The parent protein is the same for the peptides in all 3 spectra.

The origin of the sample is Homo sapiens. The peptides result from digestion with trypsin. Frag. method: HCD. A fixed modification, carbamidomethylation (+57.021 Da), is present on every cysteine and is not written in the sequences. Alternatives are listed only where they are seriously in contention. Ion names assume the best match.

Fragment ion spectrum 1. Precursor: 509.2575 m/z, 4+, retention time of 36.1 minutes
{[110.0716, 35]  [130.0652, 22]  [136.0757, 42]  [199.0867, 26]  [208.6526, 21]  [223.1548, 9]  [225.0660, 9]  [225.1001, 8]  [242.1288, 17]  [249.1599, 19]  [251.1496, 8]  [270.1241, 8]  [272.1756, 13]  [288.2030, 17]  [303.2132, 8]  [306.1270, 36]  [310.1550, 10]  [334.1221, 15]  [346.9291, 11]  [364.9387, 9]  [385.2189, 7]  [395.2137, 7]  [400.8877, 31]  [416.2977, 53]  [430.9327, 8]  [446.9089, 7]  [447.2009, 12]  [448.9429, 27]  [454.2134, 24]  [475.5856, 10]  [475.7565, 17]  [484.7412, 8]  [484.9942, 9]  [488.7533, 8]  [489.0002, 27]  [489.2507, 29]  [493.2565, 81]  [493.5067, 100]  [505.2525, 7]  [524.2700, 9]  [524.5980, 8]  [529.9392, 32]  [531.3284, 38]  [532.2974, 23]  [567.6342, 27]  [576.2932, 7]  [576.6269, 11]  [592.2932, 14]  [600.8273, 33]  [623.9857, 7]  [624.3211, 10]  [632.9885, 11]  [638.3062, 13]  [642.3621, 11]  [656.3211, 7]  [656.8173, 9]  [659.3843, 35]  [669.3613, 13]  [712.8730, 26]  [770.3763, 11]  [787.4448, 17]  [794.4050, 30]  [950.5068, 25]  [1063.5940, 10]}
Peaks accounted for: 303.2132 -> y2 | 416.2977 -> y3 | 208.6526 -> y3²⁺ | 531.3284 -> y4 | 659.3843 -> y5 | 787.4448 -> y6 | 950.5068 -> y7 | 475.7565 -> y7²⁺ | 1063.5940 -> y8 | 532.2974 -> y8²⁺ | 600.8273 -> y9²⁺ | 400.8877 -> y9³⁺ | 669.3613 -> y10²⁺ | 712.8730 -> y11²⁺ | 475.5856 -> y11³⁺ | 794.4050 -> y12²⁺ | 529.9392 -> y12³⁺ | 567.6342 -> y13³⁺ | 334.1221 -> b2 | 642.3621 -> y5-NH3 | 385.2189 -> y6-H2O²⁺ | 270.1241 -> b2-CH4SO | 306.1270 -> a2 | 493.2565 -> precursor-CH4SO⁴⁺ | 223.1548 -> internal-HI-CO | 225.1001 -> internal-SH | 251.1496 -> internal-HI | 110.0716 -> imm H | 136.0757 -> imm Y | 493.5067 -> precursor-CH4SO⁴⁺+i
Best match: M(ox)WIYSHHIYQQDLRK
Conf.: 99%
Runners-up: none found

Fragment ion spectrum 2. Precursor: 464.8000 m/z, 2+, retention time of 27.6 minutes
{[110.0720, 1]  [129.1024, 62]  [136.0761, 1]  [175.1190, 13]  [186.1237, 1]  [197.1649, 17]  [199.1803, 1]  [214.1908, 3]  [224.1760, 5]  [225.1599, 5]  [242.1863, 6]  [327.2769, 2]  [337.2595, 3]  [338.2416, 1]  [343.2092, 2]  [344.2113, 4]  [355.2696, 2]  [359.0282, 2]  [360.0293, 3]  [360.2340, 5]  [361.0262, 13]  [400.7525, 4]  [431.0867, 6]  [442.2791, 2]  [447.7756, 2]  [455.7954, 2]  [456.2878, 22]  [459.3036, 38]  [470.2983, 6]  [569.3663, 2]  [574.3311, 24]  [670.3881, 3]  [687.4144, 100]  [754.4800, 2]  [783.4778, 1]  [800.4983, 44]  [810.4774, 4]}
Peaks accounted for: 175.1190 -> y1 | 360.2340 -> y3 | 459.3036 -> y4 | 574.3311 -> y5 | 687.4144 -> y6 | 344.2113 -> y6²⁺ | 800.4983 -> y7 | 400.7525 -> y7²⁺ | 242.1863 -> b2 | 355.2696 -> b3 | 470.2983 -> b4 | 569.3663 -> b5 | 754.4800 -> b7 | 343.2092 -> y3-NH3 | 442.2791 -> y4-NH3 | 670.3881 -> y6-NH3 | 783.4778 -> y7-NH3 | 224.1760 -> b2-H2O | 225.1599 -> b2-NH3 | 337.2595 -> b3-H2O | 338.2416 -> b3-NH3 | 214.1908 -> a2 | 327.2769 -> a3 | 455.7954 -> precursor-H2O²⁺ | 456.2878 -> precursor-NH3²⁺ | 186.1237 -> internal-GK
Best match: KILDVGKR
Conf.: 99%
Runners-up: none found

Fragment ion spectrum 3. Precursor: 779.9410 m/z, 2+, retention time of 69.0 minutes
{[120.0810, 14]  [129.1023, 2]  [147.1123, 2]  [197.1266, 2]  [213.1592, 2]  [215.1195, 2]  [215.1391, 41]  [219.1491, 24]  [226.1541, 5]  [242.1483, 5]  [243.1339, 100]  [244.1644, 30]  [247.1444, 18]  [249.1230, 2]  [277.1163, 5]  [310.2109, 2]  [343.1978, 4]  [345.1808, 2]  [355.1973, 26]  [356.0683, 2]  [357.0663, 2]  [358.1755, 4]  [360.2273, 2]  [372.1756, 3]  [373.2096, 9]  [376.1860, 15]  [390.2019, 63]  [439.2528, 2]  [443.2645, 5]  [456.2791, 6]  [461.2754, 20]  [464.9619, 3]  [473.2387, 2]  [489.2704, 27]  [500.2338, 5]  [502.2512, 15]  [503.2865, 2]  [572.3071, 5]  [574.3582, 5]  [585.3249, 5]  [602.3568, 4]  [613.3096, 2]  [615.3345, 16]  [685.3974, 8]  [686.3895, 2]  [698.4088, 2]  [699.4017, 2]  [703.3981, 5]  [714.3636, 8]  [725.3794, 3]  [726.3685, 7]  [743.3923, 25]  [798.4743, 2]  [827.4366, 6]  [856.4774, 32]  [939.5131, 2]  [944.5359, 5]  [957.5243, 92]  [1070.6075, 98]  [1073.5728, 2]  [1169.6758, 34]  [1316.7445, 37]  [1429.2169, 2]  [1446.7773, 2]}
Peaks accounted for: 147.1123 -> y1 | 244.1644 -> y2 | 373.2096 -> y3 | 502.2512 -> y4 | 615.3345 -> y5 | 743.3923 -> y6 | 856.4774 -> y7 | 957.5243 -> y8 | 1070.6075 -> y9 | 1169.6758 -> y10 | 1316.7445 -> y11 | 243.1339 -> b2 | 390.2019 -> b3 | 489.2704 -> b4 | 602.3568 -> b5 | 703.3981 -> b6 | 944.5359 -> b8 | 129.1023 -> y1-H2O | 226.1541 -> y2-H2O | 355.1973 -> y3-H2O | 725.3794 -> y6-H2O | 726.3685 -> y6-NH3 | 939.5131 -> y8-H2O | 685.3974 -> b6-H2O | 798.4743 -> b7-H2O | 215.1391 -> a2 | 461.2754 -> a4 | 574.3582 -> a5 | 213.1592 -> internal-VI | 219.1491 -> internal-FV-CO | 242.1483 -> internal-LQ | 247.1444 -> internal-FV | 249.1230 -> internal-EF-CO | 277.1163 -> internal-EF | 343.1978 -> internal-TLQ | 358.1755 -> internal-EFV-H2O | 360.2273 -> internal-FVI | 372.1756 -> internal-IEE | 376.1860 -> internal-EFV | 456.2791 -> internal-ITLQ | 500.2338 -> internal-QIEE | 120.0810 -> imm F
Best match: IEFVITLQIEEPK
Conf.: 99%
Runners-up: none found

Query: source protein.
RWD domain-containing protein 2A (RWDD2A, Q9UIY3).

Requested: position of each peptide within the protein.
IEFVITLQIEEPK (55-67), MWIYSHHIYQQDLRK (158-172), KILDVGKR (173-180).

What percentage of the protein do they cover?
12%, that is 36 of 292 residues.